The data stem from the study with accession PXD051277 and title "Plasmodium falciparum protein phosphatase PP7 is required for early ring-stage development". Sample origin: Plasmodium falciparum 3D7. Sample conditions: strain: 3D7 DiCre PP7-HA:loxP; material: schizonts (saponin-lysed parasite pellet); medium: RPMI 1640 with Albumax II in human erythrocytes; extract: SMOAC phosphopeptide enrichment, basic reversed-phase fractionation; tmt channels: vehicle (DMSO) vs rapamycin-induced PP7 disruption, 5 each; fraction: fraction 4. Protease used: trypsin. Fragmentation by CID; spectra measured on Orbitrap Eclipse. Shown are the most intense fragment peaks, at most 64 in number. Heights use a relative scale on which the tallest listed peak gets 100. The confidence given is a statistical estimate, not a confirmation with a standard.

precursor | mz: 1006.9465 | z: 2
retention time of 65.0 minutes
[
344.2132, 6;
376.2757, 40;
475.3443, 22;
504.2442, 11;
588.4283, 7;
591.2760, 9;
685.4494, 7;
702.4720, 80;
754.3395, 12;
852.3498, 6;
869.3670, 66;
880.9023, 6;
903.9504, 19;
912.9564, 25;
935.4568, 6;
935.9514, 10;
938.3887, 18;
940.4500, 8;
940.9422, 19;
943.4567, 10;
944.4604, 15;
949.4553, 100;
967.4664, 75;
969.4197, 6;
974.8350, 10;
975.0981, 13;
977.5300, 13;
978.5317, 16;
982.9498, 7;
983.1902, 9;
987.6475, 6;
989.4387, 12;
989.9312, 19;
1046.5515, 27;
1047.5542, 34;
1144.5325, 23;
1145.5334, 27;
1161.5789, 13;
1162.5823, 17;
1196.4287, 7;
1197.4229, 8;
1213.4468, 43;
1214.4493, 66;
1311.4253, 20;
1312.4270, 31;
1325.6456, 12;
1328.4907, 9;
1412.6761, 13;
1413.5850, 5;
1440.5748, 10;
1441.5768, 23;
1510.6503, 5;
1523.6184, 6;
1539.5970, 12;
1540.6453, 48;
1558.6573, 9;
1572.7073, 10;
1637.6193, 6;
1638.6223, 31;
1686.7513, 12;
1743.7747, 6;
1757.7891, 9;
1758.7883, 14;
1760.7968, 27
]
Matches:
- (+229.16)-NC(+57.02)SYDS(+79.97)C(+57.02)DNIVK(+229.16), 0.99
Precursor mass error: -0.1 ppm
Intensity explained: 44%
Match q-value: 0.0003
Taxon: Plasmodium falciparum
Observed mass: 2011.878 Da
Order not shown by the fragments: C7-D8
Peaks accounted for:
m/z 702.4720: y4
m/z 869.3670: b5
m/z 1213.4468: b8-H3PO4
m/z 376.2757: y1
m/z 1047.5542: y7-H3PO4 iso1
m/z 1312.4270: b8 iso1
m/z 1145.5334: y7 iso1
m/z 1046.5515: y7-H3PO4
m/z 1144.5325: y7
m/z 475.3443: y2
m/z 1311.4253: b8
m/z 938.3887: b6-H3PO4
m/z 1162.5823: y8-H3PO4 iso1
m/z 978.5317: y6 iso1
m/z 1161.5789: y8-H3PO4
m/z 977.5300: y6
m/z 754.3395: b4
m/z 504.2442: b2
m/z 1440.5748: b10-H3PO4
m/z 591.2760: b3
m/z 588.4283: y3
m/z 685.4494: y4-NH3
m/z 344.2132: b1
m/z 1637.6193: b11